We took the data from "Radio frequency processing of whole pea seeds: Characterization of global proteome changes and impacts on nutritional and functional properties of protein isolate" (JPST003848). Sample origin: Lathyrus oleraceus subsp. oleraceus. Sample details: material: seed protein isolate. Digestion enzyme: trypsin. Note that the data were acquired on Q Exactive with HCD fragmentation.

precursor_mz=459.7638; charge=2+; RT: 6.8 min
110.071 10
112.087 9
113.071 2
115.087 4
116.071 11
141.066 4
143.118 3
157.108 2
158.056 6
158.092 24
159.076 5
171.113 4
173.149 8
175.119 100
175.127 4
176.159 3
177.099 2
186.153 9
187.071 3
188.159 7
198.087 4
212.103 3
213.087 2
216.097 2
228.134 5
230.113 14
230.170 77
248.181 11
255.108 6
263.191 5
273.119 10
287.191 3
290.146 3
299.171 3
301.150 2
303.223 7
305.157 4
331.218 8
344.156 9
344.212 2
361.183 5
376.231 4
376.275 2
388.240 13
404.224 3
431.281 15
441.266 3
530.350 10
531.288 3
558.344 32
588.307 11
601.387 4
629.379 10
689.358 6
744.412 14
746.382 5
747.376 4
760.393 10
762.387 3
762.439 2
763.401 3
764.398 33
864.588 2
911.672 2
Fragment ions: {"112.09": "imm R-NH3", "143.12": "AV-CO internal", "157.11": "y1-H2O", "158.09": "y1-NH3", "159.08": "AD-CO internal", "171.11": "AV internal", "175.12": "y1", "187.07": "AD internal", "228.13": "GAV internal", "230.17": "cleaved tag", "273.12": "y2-NH3", "290.15": "y2", "299.17": "GAVA internal", "303.22": "a1", "331.22": "b1", "344.16": "y3-NH3", "361.18": "y3", "388.24": "b2", "431.28": "a3", "441.27": "b3-H2O", "530.35": "a4", "531.29": "y5", "558.34": "b4", "588.31": "y6", "601.39": "a5", "629.38": "b5", "744.41": "b6"}
Best hit: (+229.16)-TGAVADR (strong)
Modifications: a TMT 6/10/11-plex tag on the N-terminus; Intensity explained: 65%; Source protein: Late embryogenesis abundant protein ECP63-like domain-containing protein (KIW84_062107, A0A9D5A5D8); Measured neutral mass: 917.513 Da; Stretches of unproven order: A3-V4